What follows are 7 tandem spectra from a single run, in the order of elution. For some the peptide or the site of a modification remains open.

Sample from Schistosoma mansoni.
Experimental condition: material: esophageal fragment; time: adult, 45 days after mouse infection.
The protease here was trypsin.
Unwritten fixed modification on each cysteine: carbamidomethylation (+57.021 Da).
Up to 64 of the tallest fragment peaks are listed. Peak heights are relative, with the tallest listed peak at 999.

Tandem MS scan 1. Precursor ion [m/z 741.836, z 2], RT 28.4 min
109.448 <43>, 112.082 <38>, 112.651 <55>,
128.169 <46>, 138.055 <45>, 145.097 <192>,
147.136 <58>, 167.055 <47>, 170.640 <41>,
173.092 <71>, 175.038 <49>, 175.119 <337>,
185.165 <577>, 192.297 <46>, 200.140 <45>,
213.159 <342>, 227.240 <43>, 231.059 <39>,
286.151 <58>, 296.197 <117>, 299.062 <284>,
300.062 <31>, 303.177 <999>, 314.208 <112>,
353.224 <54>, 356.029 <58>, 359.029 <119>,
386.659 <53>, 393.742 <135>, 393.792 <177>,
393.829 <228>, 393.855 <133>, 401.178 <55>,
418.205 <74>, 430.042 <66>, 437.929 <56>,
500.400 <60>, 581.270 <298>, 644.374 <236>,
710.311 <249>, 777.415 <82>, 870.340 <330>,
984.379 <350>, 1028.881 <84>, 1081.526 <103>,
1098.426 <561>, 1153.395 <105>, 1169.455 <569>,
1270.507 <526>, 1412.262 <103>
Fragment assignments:
y_1 +R: 175.119
y_2 +Q: 303.177
y_3 +D: 418.205
y_4 +Y: 581.270
y_5 +E: 710.311
y_6 +C: 870.340
y_7 +N: 984.379
y_8 +N: 1098.426
y_9 +A: 1169.455
y_10 +T: 1270.507
b_2 +VL: 213.159
b_3 +T: 314.208
y_2-NH3: 286.151
y_3-NH3: 401.178
b_3-H2O: 296.197
a_2: 185.165
int(TA-CO): 145.097
int(TA): 173.092
Suggested sequence: VLTANNCEYDQR - almost certain
Elemental formula: C60H95N19O23S
Measured neutral mass: 1481.657 Da
Order not fixed by the main ion series: V1-L2

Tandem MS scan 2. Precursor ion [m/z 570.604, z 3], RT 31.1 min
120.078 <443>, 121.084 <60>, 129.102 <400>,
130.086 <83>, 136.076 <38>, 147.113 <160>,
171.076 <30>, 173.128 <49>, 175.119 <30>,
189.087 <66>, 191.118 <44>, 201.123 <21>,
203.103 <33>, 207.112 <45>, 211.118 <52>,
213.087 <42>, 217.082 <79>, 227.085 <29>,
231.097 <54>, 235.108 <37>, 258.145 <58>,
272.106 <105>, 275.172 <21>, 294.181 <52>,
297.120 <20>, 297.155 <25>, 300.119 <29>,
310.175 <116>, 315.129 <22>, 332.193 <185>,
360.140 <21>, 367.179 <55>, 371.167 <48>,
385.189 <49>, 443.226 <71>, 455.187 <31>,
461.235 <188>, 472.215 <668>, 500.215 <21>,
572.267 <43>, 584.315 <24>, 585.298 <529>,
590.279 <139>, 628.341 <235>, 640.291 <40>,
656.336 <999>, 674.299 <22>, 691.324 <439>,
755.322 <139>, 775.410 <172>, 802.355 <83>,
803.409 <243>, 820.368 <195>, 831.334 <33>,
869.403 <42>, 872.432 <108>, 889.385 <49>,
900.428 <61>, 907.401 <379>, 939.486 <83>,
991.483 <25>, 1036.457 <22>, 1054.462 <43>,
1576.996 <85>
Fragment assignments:
y_1 +K: 147.113
y_2 +Q: 275.172
y_3 +G: 332.193
y_4 +E: 461.235
y_5 +E: 590.279
y_6 +T: 691.324
y_7 +E: 820.368
y_8 +S: 907.401
y_9 +F: 1054.462
b_4: 472.215
b_5 +I: 585.298
b_6 +A: 656.336
b_7 +F: 803.409
y_1-H2O: 129.102
y_1-NH3: 130.086
y_2-NH3: 258.145
y_4-H2O: 443.226
y_5-H2O: 572.267
y_6-NH3: 674.299
y_7-H2O: 802.355
y_8-H2O: 889.385
y_9-H2O: 1036.457
b_2-NH3: 211.118
b_4-NH3: 455.187
b_8-H2O: 872.432
a_6: 628.341
a_7: 775.410
int(SE-CO): 189.087
int(ET-CO): 203.103
int(FS-CO): 207.112
int(ET-H2O): 213.087
int(SE): 217.082
int(ET): 231.097
int(FS): 235.108
int(EGQ-H2O): 297.120
int(EGQ): 315.129
int(ETE): 360.140
Suggested sequence: AREDIAFSETEEGQK - almost certain
Elemental formula: C71H112N20O29
Measured neutral mass: 1708.790 Da
Order not fixed by the main ion series: A1-D4

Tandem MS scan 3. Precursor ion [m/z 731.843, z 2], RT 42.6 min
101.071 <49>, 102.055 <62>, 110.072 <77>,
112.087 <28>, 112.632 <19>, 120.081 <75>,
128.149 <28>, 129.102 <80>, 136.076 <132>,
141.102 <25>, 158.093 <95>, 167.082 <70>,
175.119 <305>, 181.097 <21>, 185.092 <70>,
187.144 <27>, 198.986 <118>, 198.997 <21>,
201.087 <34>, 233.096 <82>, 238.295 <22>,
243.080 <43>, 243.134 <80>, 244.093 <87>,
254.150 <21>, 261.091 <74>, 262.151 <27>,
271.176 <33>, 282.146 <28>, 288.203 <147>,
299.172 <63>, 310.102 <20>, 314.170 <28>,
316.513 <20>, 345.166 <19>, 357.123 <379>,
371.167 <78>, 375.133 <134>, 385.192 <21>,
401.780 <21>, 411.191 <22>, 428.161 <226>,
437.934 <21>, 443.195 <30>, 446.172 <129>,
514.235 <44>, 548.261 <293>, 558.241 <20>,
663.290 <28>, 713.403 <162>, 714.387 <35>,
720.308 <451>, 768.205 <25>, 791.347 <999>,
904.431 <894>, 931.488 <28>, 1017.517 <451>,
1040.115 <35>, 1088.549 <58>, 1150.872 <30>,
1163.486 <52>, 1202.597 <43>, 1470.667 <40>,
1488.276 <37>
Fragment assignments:
y_1 +R: 175.119
y_4 +NCV: 548.261
y_5 +D: 663.290
y_6 +G: 720.308
y_7 +A: 791.347
y_8 +I: 904.431
y_9 +L: 1017.517
y_10 +A: 1088.549
y_11 +N: 1202.597
b_2 +EM: 261.091
b_3 +N: 375.133
b_4 +A: 446.172
y_1-NH3: 158.093
b_2-H2O: 243.080
b_3-H2O: 357.123
b_4-H2O: 428.161
a_1: 102.055
a_2: 233.096
int(AGD): 244.093
int(NAL): 299.172
Imm-R-NH3: 112.087
Suggested sequence: EMNALIAGDNCVR - almost certain
Elemental formula: C58H99N19O21S2
Measured neutral mass: 1461.671 Da
Order not fixed by the main ion series: E1-M2, N10-V12

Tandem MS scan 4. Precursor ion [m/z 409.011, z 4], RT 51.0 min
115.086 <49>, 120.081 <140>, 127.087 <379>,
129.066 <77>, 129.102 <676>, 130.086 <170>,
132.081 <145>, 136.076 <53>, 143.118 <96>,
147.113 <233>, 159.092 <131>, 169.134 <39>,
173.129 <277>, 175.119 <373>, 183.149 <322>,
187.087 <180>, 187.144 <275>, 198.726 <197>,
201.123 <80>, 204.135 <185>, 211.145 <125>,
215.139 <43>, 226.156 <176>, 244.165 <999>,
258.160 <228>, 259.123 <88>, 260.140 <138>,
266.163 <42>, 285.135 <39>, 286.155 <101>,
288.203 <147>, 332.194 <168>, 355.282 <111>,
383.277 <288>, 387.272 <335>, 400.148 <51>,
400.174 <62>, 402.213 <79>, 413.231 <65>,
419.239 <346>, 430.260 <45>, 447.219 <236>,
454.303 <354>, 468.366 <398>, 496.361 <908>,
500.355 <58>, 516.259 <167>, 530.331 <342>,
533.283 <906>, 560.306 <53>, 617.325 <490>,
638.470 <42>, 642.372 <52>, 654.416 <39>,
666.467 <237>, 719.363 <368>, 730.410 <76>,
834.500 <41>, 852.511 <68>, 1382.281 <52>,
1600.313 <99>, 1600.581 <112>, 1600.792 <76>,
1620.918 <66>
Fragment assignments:
y_1 +K: 147.113
y_2 +P: 244.165
y_4 +PL: 454.303
b_3 +KFH: 413.231
b_7: 852.511
y_1-H2O: 129.102
y_1-NH3: 130.086
y_2-H2O: 226.156
b_2-H2O: 258.160
b_7-H2O: 834.500
Imm-F: 120.081
Suggested sequence: KFHKPITLTIPLPK - highly likely
Elemental formula: C80H133N19O17
Measured neutral mass: 1632.015 Da
Order not fixed by the main ion series: K1-H3, K4-T7, L8-I10, P11-L12

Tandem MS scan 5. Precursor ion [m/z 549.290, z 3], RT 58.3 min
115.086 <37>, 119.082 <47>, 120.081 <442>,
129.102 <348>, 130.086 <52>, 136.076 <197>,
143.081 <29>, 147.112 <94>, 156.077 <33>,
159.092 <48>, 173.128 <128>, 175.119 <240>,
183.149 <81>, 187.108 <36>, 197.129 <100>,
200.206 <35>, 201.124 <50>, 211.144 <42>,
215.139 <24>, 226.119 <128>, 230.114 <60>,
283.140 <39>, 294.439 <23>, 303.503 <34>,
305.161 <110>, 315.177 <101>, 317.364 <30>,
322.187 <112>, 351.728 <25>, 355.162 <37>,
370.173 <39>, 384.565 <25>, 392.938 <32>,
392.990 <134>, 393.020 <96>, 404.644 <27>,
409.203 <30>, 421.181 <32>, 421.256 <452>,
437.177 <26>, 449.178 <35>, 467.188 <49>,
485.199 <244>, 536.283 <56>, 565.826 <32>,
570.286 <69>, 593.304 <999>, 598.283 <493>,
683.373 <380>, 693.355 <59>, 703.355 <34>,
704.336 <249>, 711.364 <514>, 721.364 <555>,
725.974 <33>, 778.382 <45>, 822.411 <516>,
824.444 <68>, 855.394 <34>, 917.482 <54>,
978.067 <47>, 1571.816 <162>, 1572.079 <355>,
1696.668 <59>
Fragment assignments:
y_1 +R: 175.119
y_2 +F: 322.187
y_3 +V: 421.256
y_4 +D: 536.283
y_5 +G: 593.304
y_6 +Q: 721.364
y_7 +T: 822.411
b_2 +IP: 211.144
b_6: 598.283
b_7 +L: 711.364
b_8 +L: 824.444
y_2-NH3: 305.161
y_6-H2O: 703.355
y_6-NH3: 704.336
y_8-H2O: 917.482
b_7-H2O: 693.355
a_2: 183.149
a_6: 570.286
a_7: 683.373
int(LT-H2O): 197.129
int(LT): 215.139
int(PQ): 226.119
int(TQ): 230.114
int(PQG): 283.140
int(PQGS): 370.173
int(PQGSD): 485.199
Imm-F: 120.081
Suggested sequence: IPQGSDLLTQGDVFR - almost certain
Elemental formula: C72H116N20O24
Measured neutral mass: 1644.848 Da
Order not fixed by the main ion series: I1-P2, Q3-D6

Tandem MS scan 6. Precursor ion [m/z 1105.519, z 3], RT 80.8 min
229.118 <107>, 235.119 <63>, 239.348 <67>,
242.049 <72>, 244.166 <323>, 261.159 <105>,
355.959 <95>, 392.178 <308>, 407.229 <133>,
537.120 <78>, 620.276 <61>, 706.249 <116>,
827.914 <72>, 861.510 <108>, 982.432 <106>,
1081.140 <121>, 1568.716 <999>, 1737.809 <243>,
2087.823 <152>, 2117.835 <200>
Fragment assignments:
y_2 +PK: 244.166
y_3 +Y: 407.229
b_2 +LD: 229.118
b_3 +Y: 392.178
Suggested sequence: LDYTGIFDEDTGIHPGVQMWELDQFYPK - about even
Measured neutral mass: 3313.535 Da

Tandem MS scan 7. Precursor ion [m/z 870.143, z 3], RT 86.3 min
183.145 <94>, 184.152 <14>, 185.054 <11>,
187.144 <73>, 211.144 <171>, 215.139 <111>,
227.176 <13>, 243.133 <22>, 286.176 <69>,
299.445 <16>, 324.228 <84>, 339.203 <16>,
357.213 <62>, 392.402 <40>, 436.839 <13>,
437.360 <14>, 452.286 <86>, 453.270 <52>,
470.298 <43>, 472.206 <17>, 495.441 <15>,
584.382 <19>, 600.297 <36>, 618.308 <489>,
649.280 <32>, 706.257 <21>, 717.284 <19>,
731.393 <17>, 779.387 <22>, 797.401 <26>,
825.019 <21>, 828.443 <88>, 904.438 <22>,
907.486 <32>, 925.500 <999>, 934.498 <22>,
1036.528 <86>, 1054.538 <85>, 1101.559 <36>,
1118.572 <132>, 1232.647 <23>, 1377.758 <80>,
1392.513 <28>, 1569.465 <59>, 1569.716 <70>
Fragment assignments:
y_6: 618.308
y_7 +L: 731.393
y_8 +P: 828.443
y_9 +P: 925.500
y_10 +E: 1054.538
y_13 +PLI: 1377.758
b_2 +TL: 215.139
b_3 +A: 286.176
b_4 +A: 357.213
b_5 +L: 470.298
b_10: 1118.572
y_6-H2O: 600.297
y_9-H2O: 907.486
y_10-H2O: 1036.528
b_4-H2O: 339.203
b_5-H2O: 452.286
a_2: 187.144
int(LP): 211.144
int(LI): 227.176
int(IE): 243.133
int(LPL): 324.228
int(PLIE): 453.270
int(PGSTE): 472.206
Suggested sequence: TLAALIEENYLPLIEPPLPGSTEK - highly likely
Elemental formula: C120H194N26O38
Measured neutral mass: 2607.407 Da
Order not fixed by the main ion series: T1-L2, I6-Y10, P12-I14, P19-K24